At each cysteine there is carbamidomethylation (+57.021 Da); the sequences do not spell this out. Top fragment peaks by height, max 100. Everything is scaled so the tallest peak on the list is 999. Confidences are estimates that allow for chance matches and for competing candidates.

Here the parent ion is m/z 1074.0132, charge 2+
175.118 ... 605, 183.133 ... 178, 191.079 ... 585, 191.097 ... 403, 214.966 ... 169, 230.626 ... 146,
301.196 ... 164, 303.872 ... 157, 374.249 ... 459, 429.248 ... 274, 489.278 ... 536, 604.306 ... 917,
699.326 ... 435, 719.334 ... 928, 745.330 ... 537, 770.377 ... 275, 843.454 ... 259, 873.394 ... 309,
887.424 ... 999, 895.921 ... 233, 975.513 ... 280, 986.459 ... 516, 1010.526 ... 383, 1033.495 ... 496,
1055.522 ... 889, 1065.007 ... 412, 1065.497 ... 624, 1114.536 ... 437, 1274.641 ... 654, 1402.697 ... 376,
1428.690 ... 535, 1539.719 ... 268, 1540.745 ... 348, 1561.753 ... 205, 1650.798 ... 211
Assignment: GAAASSYHQLQSQVN[Deamidated]DDAKR (0.99)
Precursor error: +3.7 ppm
Matched intensity: 57%
Bonds covered: 10 of 19
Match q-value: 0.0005
Protein's organism: Streptomyces rimosus
Order not shown by the fragments: G1-Y7, S12-V14, A18-K19
Peak annotations:
175.12 → y1
374.25 → y3
489.28 → y4
604.31 → y5
719.33 → y6
1033.50 → y9
1274.64 → y11
1402.70 → y12
770.38 → y13(2+)
745.33 → b8
873.39 → b9
986.46 → b10
1114.54 → b11
1428.69 → b14
1065.01 → precursor-H2O(2+)
1065.50 → precursor-NH3(2+)

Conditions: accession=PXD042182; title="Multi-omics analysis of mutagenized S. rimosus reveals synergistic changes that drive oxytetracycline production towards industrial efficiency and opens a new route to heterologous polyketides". The sample was prepared from Streptomyces rimosus subsp. rimosus. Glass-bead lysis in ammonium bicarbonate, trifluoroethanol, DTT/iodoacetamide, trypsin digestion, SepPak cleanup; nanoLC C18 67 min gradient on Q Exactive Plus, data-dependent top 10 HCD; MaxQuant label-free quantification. Sample details: material: cells. Protease for the digest: trypsin. Charge deconvolution was applied to those fragments whose charge was readable.